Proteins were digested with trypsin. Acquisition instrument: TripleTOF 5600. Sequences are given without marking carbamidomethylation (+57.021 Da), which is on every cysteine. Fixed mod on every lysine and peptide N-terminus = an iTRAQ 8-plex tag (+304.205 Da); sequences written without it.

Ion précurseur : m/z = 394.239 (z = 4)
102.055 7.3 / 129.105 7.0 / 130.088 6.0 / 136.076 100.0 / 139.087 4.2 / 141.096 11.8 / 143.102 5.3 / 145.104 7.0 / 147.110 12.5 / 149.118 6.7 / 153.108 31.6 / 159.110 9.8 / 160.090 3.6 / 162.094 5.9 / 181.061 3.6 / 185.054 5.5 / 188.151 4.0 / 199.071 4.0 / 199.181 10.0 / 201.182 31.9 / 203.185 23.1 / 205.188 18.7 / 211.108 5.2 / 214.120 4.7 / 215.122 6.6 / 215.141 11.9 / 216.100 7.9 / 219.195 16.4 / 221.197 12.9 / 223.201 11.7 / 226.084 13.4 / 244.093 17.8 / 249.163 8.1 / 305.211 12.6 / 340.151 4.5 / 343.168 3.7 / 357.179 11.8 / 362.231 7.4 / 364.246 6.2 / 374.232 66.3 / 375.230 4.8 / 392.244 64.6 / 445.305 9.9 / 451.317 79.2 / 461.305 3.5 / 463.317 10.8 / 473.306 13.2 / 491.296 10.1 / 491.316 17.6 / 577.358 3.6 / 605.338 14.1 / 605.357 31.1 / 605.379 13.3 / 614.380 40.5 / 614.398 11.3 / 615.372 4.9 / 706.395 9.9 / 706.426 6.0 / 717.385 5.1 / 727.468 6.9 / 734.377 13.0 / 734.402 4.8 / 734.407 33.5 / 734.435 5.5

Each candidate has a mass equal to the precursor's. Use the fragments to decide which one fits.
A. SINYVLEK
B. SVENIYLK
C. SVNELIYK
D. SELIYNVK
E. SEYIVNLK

Best fit: C

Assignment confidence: 99%
Assignments: 451.317 -> y1 | 614.380 -> y2 | 727.468 -> y3 | 392.244 -> b1 | 491.316 -> b2 | 605.357 -> b3 | 734.402 -> b4 | 473.306 -> b2-H2O | 717.385 -> b4-NH3 | 364.246 -> a1 | 463.317 -> a2 | 577.358 -> a3 | 357.179 -> internal NEL | 102.055 -> E immonium | 136.076 -> Y immonium | 305.211 -> intact tag